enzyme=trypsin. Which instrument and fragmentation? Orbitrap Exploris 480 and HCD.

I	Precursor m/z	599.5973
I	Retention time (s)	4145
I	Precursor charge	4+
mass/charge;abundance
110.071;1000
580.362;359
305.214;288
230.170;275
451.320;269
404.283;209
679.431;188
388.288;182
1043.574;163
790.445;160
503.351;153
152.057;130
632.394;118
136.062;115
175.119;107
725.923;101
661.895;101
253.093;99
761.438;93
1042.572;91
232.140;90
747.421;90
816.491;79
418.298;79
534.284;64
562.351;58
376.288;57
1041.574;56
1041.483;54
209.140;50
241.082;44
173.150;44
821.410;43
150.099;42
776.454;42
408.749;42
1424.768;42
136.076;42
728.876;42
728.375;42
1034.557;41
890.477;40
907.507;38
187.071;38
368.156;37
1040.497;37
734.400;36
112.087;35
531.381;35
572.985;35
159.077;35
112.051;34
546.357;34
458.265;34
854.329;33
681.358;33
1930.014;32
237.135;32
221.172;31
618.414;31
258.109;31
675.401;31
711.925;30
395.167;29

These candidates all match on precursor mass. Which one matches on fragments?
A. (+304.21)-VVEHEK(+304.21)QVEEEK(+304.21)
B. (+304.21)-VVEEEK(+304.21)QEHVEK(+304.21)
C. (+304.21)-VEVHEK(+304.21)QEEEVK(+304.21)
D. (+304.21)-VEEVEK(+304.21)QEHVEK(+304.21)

B: (+304.21)-VVEEEK(+304.21)QEHVEK(+304.21). Per candidate, the matched b and y ions number 5 for A, 14 for B, 5 for C and 12 for D.

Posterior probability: 99%
Marked peaks: {"immonium H": 110.071, "internal HV-CO": 209.140, "internal HV": 237.135, "internal QE": 258.109, "whole tag": 305.214, "a1": 376.288, "internal QEH": 395.167, "b1": 404.283, "y4^2+": 408.749, "y1": 451.320, "b2": 503.351, "y2-H2O": 562.351, "b9^3+": 572.985, "y2": 580.362, "b3": 632.394, "b6^2+": 661.895, "y3": 679.431, "b7^2+": 725.923, "b4": 761.438, "b8^2+": 790.445, "y4": 816.491, "b5": 890.477}